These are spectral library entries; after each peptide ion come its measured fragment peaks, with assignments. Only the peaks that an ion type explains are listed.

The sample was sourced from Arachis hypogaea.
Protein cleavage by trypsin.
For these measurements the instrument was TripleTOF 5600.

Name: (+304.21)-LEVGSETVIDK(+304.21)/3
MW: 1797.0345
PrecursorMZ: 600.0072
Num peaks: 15
305.212 30 tag ion
418.299 59 b1
451.320 69 y1
547.337 100 b2
566.341 40 y2
618.422 12 a3
646.412 21 b3
679.426 48 y3
703.436 31 b4
772.447 13 b5-H2O
790.451 17 b5
891.510 9 a6
919.503 20 b6
1002.531 26 b7-H2O
1020.547 15 b7
How sure: secure